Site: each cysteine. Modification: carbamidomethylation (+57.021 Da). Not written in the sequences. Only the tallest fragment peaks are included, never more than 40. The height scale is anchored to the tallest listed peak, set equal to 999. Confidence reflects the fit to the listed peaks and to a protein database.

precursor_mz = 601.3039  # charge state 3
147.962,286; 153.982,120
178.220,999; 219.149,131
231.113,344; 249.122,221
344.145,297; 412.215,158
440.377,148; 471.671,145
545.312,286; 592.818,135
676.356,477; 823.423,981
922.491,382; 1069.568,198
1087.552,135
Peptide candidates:
1. EFLDDLFVFMQK[GG]R (prob. 0.90)
Elemental formula: C83H124N20O23S | Monoisotopic mass: 1800.8869 Da | Mass error: +1.7 ppm | Share of listed intensity explained: 55% | Protein match: AT-rich interactive domain-containing protein 3B (ARID3B, Q8IVW6) | Position in protein: 220-232 | Species: Homo sapiens | Order not shown by the fragments: E1-L6, Q11-R13
Explained peaks:
ion	m/z
y3	545.31
y4	676.36
y5	823.42
y5(2+)	412.22
y6	922.49
y7	1069.57
a2	249.12
int. LDD	344.15

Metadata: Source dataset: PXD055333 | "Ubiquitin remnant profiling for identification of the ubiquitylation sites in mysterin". Source species: Homo sapiens. Experimental condition: strain: HEK293T; material: cells; genotype: mysterin RING finger mutant (H4014N) overexpression; extract: K-ε-GG ubiquitin remnant peptide enrichment. Protein digestion was performed with trypsin. Recorded with HCD fragmentation (instrument: Orbitrap Fusion Lumos).